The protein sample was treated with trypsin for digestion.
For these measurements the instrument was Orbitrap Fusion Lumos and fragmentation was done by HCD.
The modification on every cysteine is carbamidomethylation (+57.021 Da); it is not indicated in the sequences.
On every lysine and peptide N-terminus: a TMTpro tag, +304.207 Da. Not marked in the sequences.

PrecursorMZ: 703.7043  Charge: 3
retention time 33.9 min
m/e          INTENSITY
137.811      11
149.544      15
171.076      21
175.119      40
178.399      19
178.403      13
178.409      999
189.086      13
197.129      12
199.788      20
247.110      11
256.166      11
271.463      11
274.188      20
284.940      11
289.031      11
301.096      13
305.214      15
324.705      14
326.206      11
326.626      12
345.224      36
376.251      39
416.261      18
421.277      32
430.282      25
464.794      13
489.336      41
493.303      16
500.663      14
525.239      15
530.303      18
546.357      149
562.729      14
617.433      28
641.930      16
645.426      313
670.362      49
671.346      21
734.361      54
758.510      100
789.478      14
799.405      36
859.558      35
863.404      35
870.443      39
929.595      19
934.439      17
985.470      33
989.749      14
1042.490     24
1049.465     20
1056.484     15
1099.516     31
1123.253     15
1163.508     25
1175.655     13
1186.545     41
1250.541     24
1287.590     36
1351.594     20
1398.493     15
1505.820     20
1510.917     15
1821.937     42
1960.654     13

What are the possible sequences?
AIGVLTSGGDAQ[Deamidated]GM[Oxidation]NAAVR
Posterior probability: 99%

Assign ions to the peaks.
y(1) (175.119), y(2) (274.188), cleaved tag (305.214), y(3) (345.224), b(1) (376.251), y(4) (416.261), b(2) (489.336), y(10)++ (525.239), y(5) (530.303), b(3) (546.357), a(4) (617.433), b(4) (645.426), y(7)-CH4SO (670.362), y(7) (734.361), b(5) (758.510), y(8)-CH4SO (799.405), b(6) (859.558), y(8) (863.404), y(9)-CH4SO (870.443), y(9) (934.439), y(10)-CH4SO (985.470), y(11)-CH4SO (1042.490), y(10) (1049.465), y(12)-CH4SO (1099.516), y(12) (1163.508), b(10) (1175.655), y(13)-CH4SO (1186.545), y(13) (1250.541), y(14)-CH4SO (1287.590), y(14) (1351.594)

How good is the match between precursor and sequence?
Theoretical m/z 703.7025; mass error +2.6 ppm.

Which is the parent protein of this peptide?
ATP-dependent 6-phosphofructokinase, liver type (PFKL, P17858), residues 17 to 35 (shared; other genes: 1).

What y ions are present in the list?
y1, y2, y3, y4, y5, y7, y8, y9, y10, y12, y13 and y14.

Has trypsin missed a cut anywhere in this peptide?
Missed cleavages: none.